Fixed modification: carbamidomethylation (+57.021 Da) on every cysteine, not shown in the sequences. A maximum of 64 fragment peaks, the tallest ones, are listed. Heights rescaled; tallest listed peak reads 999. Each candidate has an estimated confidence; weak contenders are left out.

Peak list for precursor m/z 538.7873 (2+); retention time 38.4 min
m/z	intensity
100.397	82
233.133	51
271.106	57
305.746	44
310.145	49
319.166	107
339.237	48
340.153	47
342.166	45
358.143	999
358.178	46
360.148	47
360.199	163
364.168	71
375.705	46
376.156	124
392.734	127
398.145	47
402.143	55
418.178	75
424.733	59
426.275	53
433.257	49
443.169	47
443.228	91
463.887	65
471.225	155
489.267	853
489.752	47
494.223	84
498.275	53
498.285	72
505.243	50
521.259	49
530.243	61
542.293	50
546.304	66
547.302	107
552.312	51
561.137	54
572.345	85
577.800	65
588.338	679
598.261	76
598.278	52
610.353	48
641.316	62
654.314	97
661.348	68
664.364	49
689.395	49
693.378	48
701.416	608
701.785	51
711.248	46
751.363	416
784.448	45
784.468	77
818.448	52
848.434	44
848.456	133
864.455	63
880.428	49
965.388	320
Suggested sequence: EVM[Oxidation]LVGIGDK (prob. 99%)
Modifications: oxidation on M3; Chemical formula: C46H81N11O16S; Error: +1.6 ppm; Backbone bonds with an ion: 5 of 9; Taxon: Homo sapiens
Fragment matches:
b3-H2O+: 358.14
y5+: 489.27
y6+: 588.34
y7+: 701.42
internal-VM[Oxidation]L: 360.20
b4-H2O+: 471.23
y8+: 848.46
y8-CH4SO++: 392.73
b3+: 376.16
y3+: 319.17
y8++: 424.73

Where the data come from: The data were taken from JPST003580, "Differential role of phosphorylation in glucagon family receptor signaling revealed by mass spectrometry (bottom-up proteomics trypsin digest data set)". The sample originates from Homo sapiens. Proteolysis: trypsin.